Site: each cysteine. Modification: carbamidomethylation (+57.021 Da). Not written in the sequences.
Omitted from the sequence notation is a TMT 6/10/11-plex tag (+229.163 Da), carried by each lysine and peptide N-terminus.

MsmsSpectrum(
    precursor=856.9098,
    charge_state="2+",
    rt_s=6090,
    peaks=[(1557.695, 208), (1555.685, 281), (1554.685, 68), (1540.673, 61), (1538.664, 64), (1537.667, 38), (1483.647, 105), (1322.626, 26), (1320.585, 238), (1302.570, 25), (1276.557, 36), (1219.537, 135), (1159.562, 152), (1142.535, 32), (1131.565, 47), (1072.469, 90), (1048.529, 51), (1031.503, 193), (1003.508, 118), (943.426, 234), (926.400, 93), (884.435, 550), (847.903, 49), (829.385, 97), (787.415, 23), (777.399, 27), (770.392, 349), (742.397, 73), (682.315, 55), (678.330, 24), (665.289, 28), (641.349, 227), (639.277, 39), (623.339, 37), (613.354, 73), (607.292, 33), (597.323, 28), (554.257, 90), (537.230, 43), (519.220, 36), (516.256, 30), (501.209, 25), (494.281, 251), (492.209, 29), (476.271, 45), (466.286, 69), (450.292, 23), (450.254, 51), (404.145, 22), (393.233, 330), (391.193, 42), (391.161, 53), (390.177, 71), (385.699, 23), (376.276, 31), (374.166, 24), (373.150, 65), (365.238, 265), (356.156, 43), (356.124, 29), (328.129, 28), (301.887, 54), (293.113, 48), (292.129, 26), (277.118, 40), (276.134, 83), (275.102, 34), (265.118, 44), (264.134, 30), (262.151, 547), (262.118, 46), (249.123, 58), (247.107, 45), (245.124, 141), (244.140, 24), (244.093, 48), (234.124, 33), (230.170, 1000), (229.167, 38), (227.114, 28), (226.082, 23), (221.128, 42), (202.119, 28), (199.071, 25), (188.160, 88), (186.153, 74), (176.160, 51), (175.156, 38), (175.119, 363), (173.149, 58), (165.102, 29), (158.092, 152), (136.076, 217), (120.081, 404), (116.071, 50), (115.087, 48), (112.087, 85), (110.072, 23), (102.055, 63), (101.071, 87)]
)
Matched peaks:
* 175.119 = y1
* 262.151 = y2
* 391.193 = y3
* 554.257 = y4
* 682.315 = y5
* 829.385 = y6
* 943.426 = y7
* 1072.469 = y8
* 1219.537 = y9
* 1320.585 = y10
* 393.233 = b1
* 494.281 = b2
* 641.349 = b3
* 770.392 = b4
* 884.435 = b5
* 1031.503 = b6
* 1159.562 = b7
* 1322.626 = b8
* 158.092 = y1-NH3
* 244.140 = y2-H2O
* 245.124 = y2-NH3
* 374.166 = y3-NH3
* 537.230 = y4-NH3
* 665.289 = y5-NH3
* 926.400 = y7-NH3
* 1302.570 = y10-H2O
* 476.271 = b2-H2O
* 623.339 = b3-H2O
* 1142.535 = b7-NH3
* 365.238 = a1
* 466.286 = a2
* 613.354 = a3
* 742.397 = a4
* 1003.508 = a6
* 1131.565 = a7
* 847.903 = parent-H2O++
* 221.128 = int. TF-CO
* 226.082 = int. EN-H2O
* 234.124 = int. NF-CO
* 244.093 = int. EN
* 249.123 = int. TF
* 262.118 = int. NF
* 264.134 = int. QY-CO
* 265.118 = int. YE-CO
* 275.102 = int. YE-H2O
* 276.134 = int. FQ
* 277.118 = int. FE
* 292.129 = int. QY
* 293.113 = int. YE
* 373.150 = int. FEN-H2O
* 390.177 = int. NFQ
* 391.161 = int. FEN
* 492.209 = int. TFEN
* 519.220 = int. ENFQ
* 101.071 = imm(Q)
* 102.055 = imm(E)
* 112.087 = imm(R-NH3)
* 120.081 = imm(F)
* 136.076 = imm(Y)
* 230.170 = intact tag
Call: YTFENFQYESR - very strong, 99%
Modifications: only the fixed ones
Calculated monoisotopic mass: 1711.8045 Da
Precursor mass error: +0.3 ppm
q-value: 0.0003
Protein match: Myozenin-2 (Myoz2, Q9JJW5)
Protein's organism: Mus musculus
Precursor neutral mass: 1711.805 Da
Residues the ladder does not order: none

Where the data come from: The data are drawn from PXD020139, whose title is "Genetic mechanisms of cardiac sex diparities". organism=Mus musculus. Experimental condition: material: heart; mixed conditions: sexes and strains or genotypes in one TMT set; fraction: 3. Enzyme used for proteolysis: trypsin. Spectra were acquired by HCD fragmentation; the instrument was Q Exactive HF.